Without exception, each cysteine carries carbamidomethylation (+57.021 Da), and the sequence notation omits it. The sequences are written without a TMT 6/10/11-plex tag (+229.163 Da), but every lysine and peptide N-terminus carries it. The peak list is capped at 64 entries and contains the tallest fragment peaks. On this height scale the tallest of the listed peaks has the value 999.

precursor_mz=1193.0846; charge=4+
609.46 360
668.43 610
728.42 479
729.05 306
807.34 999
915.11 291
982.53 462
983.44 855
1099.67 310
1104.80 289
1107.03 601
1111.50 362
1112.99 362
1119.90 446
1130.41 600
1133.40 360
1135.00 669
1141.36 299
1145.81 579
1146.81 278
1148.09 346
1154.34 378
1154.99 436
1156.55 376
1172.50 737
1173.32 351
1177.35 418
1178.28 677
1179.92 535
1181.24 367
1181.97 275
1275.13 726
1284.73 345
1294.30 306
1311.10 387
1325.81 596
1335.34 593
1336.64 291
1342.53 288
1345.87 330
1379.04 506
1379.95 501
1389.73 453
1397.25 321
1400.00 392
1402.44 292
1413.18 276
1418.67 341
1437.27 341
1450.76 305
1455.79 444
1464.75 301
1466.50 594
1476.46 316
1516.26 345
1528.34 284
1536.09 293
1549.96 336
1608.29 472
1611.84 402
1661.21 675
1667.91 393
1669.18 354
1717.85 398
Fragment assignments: none
Top candidate: no peptide assigned

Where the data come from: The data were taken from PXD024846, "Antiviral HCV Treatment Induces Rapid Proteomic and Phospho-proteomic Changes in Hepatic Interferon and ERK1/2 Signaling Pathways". The analysed material came from Homo sapiens. Acquired on Orbitrap Fusion. The fragment scans are low resolution (about ±0.5 m/z).